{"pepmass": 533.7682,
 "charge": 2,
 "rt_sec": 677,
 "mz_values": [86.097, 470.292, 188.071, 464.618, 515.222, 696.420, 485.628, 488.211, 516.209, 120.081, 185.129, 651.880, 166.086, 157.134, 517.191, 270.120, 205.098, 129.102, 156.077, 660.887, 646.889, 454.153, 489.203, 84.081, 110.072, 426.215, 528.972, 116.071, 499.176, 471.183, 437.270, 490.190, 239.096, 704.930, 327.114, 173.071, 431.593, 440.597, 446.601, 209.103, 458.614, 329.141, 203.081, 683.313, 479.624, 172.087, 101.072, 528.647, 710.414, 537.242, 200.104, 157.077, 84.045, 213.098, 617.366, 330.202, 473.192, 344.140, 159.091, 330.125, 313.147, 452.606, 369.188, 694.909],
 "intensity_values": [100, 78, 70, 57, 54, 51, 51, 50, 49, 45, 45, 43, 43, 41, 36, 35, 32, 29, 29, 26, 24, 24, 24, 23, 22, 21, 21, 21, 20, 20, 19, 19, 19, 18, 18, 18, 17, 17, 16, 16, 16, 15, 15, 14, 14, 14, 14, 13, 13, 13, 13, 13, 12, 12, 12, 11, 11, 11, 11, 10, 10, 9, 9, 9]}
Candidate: IAAQEQGVGGH
How sure: confident, 99%
Alternative assignments: none
PTMs: none | Elemental formula: C44H71N15O16 | Calculated monoisotopic mass: 1065.5203 Da | Mass error: +1.4 ppm | Matched intensity: 22% | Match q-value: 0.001 | Measured neutral mass: 1065.522 Da
Fragment assignments:
* 86.097 = imm L/I
* 185.129 = b2
* 157.134 = a2
* 270.120 = y3
* 156.077 = y1
* 110.072 = imm H
* 426.215 = y5
* 683.313 = y7
* 101.072 = imm Q
* 537.242 = y6-NH3
* 84.045 = imm E-H2O
* 213.098 = y2
* 369.188 = y4

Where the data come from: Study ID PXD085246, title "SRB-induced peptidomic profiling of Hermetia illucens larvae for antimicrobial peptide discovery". The sample was prepared from Hermetia illucens. Whole larvae collected 24 h after injection were ground in liquid nitrogen and lysed in 8 M urea with protease inhibitor, sonicated and centrifuged; peptides were collected by ultrafiltration and analysed by EASY-nLC 1200 nanoLC-MS/MS on a Q Exactive HF-X. Sample conditions: material: whole larvae; time: fifth-instar larvae, 24 h after challenge; treatment: untreated control; extract: 8 M urea lysate, ultrafiltration filtrate (peptides). No protease digestion was performed before the peptides were measured. Spectra were recorded on Q Exactive HF-X using HCD fragmentation.